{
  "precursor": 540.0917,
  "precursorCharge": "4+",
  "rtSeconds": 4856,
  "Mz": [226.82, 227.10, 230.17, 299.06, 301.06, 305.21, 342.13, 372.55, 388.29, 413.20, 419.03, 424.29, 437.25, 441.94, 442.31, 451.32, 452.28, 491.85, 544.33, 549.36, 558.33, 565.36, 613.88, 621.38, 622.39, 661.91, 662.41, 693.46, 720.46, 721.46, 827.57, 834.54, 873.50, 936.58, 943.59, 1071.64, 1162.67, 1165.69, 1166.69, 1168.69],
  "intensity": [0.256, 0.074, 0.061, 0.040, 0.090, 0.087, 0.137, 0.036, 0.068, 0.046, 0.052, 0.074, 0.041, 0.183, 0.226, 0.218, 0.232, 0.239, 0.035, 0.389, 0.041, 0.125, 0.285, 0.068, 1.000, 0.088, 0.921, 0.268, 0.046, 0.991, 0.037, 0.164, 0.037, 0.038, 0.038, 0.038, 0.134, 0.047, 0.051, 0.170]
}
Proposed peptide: (tmtpro)-FLGVLPEDVK(tmtpro)K(tmtpro) - 99%
Modified residues: a TMTpro tag on the N-terminus, a TMTpro tag on K10 and a TMTpro tag on K11
Formula: C83[13C]21H172N16[15N]6O25
Cleavages seen: 10 of 10
Source protein: DNA topoisomerase (ATP-hydrolyzing) (top6A, Q6MJB7)
Measured neutral mass: 2156.338 Da
Identified fragments: y1 +K(tmtpro) = 451.32, y2 2+ +K(tmtpro) = 442.31, y3 2+ +V = 491.85, y4 2+ +D = 549.36, y5 2+ +E = 613.88, y6 2+ +P = 662.41, y6 3+ = 441.94, b1 +(tmtpro)-F = 452.28, b2 +L = 565.36, b3 +G = 622.39, b4 +V = 721.46, b5 +L = 834.54, a1 = 424.29, a4 = 693.46, int PE = 227.10, int PED = 342.13, int PEDVK(tmtpro) = 873.50, tag ion = 305.21

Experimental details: Sample from Bdellovibrio bacteriovorus HD100. Digest: trypsin. What were the spectra measured on? Orbitrap Fusion Lumos.